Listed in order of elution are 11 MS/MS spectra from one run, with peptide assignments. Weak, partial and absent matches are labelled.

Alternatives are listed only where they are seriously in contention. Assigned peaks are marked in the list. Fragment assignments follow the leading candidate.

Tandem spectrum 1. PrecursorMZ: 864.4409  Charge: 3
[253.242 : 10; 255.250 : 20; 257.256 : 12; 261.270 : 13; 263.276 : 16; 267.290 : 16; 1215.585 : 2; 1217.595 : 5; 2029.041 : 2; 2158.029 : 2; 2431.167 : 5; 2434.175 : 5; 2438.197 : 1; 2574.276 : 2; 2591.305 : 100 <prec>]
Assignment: [TMTpro]-QMSTMSSEGESQNRPVSK[TMTpro] (60%)

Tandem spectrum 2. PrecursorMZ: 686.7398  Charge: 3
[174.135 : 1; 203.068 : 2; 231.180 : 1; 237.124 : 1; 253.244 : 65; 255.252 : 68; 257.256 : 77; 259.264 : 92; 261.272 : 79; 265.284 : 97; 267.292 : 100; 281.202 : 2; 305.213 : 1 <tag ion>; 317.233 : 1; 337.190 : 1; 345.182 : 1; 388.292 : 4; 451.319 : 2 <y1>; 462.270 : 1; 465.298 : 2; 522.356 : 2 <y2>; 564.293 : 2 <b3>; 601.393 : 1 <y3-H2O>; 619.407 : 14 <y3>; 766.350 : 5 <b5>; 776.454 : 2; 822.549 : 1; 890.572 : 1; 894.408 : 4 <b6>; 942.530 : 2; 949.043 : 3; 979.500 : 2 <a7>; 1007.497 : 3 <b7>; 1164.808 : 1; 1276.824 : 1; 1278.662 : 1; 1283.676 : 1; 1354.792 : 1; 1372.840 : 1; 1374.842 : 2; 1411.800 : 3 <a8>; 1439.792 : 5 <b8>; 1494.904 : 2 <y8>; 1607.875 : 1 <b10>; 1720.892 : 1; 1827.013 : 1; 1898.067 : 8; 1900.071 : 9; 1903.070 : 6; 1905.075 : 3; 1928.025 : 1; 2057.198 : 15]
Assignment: [TMTpro]-GSDSDQLK[TMTpro]PAK[TMTpro] (90%)
Chemical formula: C71[13C]21H155N17[15N]6O28 | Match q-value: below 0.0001

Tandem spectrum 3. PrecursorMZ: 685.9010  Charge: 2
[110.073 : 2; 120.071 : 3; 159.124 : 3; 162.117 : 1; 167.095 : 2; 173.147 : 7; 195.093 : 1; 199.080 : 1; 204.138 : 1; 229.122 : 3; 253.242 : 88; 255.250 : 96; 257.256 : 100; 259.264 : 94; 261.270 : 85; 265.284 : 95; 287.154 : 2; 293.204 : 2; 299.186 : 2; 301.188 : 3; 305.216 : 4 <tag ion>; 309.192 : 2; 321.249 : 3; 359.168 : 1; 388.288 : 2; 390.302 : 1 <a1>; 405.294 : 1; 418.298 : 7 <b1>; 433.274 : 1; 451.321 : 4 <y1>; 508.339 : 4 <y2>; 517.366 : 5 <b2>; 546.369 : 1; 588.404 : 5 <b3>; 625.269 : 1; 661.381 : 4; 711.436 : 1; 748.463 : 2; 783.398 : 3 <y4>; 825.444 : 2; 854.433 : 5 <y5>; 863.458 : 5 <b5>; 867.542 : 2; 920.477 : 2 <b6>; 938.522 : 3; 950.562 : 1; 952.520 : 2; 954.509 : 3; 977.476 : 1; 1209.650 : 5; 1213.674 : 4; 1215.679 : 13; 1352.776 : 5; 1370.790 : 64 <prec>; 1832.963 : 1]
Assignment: [TMTpro]-IVAC[Carbamidomethyl]DGK[TMTpro] (90%)
Chemical formula: C47[13C]14H105N11[15N]4O17S | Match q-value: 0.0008

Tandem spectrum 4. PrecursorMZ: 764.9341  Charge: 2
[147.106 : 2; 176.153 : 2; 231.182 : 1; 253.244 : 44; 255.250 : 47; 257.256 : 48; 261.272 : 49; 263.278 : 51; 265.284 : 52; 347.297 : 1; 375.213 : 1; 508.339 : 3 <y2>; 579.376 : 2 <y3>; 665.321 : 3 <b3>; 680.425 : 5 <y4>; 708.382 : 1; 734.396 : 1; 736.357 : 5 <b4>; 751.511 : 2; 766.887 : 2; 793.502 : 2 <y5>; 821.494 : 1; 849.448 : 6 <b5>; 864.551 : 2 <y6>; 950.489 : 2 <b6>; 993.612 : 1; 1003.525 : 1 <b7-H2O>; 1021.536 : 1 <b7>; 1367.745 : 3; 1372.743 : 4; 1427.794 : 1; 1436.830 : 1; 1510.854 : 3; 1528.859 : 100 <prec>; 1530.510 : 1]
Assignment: [TMTpro]-AC[Carbamidomethyl]EAITAGK[TMTpro] (90%)
Chemical formula: C53[13C]14H115N13[15N]4O20S | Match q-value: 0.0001

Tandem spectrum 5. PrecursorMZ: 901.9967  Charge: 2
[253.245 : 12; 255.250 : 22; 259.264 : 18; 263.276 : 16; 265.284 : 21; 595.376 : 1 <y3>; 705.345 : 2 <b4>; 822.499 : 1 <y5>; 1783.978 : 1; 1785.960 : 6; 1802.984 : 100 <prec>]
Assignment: [TMTpro]-NGNDYIINGSK[TMTpro] (90%)
Chemical formula: C66[13C]14H129N17[15N]4O25 | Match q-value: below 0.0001

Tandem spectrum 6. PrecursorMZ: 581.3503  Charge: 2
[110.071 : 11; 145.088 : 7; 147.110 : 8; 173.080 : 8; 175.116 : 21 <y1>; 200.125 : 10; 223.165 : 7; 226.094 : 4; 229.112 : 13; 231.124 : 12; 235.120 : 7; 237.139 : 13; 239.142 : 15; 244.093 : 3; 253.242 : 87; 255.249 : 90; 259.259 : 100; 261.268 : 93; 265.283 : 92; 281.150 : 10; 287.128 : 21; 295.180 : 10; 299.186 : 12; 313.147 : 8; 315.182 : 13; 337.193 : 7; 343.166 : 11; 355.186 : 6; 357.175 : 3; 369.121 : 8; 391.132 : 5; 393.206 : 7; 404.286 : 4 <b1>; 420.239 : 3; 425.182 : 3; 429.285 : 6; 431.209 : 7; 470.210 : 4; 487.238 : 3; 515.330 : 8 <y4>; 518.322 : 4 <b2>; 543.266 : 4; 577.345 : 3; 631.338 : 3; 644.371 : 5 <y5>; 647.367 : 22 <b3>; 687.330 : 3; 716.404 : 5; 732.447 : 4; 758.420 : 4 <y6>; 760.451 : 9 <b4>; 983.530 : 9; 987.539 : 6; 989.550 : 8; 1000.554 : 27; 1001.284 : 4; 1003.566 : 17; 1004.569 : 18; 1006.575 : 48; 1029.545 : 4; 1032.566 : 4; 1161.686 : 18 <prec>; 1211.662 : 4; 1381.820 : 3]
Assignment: [TMTpro]-VNEILNR (90%)
Chemical formula: C44[13C]7H89N13[15N]2O15 | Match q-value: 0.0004

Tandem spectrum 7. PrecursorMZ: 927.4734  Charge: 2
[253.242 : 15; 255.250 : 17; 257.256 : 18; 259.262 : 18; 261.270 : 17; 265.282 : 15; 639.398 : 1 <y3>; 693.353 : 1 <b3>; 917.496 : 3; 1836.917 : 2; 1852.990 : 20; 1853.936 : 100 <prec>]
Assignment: [TMTpro]-C[Carbamidomethyl]IDSFC[Carbamidomethyl]QSTK[TMTpro] (60%)

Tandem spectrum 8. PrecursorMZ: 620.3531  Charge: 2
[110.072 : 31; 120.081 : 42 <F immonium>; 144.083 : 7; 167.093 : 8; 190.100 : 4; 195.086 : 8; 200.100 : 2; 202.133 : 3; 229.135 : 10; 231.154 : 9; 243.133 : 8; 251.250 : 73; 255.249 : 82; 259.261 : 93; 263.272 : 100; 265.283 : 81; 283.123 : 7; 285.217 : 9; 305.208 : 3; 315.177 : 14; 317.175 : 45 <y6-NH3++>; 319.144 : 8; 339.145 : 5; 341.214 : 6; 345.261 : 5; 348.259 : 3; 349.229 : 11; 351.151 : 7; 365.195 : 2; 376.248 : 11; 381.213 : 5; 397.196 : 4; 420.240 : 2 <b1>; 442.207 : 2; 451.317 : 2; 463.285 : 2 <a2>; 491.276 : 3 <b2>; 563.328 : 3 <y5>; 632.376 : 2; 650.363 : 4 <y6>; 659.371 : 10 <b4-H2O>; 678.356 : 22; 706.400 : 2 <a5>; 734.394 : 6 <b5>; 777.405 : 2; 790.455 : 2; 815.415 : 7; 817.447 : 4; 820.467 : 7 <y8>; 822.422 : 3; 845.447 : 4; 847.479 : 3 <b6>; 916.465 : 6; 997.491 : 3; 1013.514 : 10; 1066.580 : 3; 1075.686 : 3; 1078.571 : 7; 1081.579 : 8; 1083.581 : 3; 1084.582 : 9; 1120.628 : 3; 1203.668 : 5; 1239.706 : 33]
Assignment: [TMTpro]-DAVSGLAFR (90%)
Chemical formula: C49[13C]7H91N13[15N]2O16 | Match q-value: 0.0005 | Organism: Cricetulus griseus
Likely co-fragmented peptide: [TMTpro]-APEGWPTHGAVEFR, 3+, precursor 619.99. Ions: 678.356 = y6; 815.415 = y7; 845.447 = b5; 916.465 = y8; 1013.514 = y9

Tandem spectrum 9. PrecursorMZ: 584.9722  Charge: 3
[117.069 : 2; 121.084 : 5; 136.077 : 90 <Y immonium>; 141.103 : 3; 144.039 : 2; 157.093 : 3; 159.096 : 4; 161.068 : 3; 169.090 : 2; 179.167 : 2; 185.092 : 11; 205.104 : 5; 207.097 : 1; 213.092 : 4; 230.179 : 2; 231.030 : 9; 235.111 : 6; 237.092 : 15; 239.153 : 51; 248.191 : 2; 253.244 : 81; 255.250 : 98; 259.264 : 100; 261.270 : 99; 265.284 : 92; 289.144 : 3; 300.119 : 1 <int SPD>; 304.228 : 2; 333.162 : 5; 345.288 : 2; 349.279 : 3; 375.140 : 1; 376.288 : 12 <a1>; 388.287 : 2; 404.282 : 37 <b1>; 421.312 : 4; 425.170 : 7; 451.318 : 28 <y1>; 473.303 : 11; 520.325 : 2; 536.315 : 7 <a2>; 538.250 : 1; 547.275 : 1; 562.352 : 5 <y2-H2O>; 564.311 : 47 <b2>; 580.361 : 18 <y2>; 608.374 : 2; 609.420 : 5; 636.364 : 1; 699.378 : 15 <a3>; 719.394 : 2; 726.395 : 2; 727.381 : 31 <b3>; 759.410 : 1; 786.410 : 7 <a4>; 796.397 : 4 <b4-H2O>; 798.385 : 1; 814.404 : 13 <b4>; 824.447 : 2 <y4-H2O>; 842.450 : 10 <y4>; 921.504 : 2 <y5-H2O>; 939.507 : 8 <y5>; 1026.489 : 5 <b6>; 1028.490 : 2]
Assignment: [TMTpro]-VC[Carbamidomethyl]YSPDFEK[TMTpro] (99%)
Chemical formula: C67[13C]14H123N13[15N]4O23S | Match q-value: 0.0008

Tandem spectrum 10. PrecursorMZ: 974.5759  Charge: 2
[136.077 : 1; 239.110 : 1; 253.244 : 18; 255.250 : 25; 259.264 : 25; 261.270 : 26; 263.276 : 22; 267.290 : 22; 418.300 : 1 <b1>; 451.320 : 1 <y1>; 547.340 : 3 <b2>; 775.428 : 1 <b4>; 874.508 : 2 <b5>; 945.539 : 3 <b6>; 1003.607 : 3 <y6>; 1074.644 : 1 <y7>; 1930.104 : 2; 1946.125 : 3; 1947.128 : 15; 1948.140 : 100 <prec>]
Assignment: [TMTpro]-LEPMVAPDLNLK[TMTpro] (90%)
Chemical formula: C76[13C]14H152N16[15N]4O24S | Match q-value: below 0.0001

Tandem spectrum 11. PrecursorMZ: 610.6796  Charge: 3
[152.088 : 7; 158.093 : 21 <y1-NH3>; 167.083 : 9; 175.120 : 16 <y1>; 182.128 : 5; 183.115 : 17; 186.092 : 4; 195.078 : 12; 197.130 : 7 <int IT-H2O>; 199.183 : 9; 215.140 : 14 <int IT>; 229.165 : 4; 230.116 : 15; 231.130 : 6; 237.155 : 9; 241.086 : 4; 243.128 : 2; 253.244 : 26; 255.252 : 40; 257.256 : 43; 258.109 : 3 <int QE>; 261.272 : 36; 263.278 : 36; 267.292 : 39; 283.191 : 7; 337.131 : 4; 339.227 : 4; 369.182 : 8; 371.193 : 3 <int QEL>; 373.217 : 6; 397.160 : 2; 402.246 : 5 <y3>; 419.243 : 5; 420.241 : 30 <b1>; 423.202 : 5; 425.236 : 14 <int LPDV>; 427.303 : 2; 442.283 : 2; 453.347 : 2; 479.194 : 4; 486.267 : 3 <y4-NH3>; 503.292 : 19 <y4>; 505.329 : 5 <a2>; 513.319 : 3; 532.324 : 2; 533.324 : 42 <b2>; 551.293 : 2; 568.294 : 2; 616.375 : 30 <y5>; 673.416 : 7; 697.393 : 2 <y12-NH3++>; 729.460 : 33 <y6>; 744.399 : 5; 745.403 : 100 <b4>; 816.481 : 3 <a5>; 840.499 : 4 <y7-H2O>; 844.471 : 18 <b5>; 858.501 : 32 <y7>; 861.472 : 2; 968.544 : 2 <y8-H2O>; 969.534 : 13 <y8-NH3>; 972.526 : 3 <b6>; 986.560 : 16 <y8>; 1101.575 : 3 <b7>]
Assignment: [TMTpro]-DLPDVQELITQVR (99%)
Chemical formula: C74[13C]7H137N19[15N]2O26 | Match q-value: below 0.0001

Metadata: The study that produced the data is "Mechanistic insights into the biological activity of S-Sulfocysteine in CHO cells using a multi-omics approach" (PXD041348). This one is from Cricetulus griseus. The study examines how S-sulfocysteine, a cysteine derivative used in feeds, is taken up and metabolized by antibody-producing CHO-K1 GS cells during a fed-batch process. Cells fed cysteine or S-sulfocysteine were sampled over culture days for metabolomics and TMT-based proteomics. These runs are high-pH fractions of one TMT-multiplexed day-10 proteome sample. The sample: run type: fraction series; strain: CHO-K1 GS; material: cells; extract: tryptic peptides, high pH reversed-phase fraction; fraction: fraction 3. The protein sample was treated with trypsin for digestion. For these measurements the instrument was timsTOF Pro.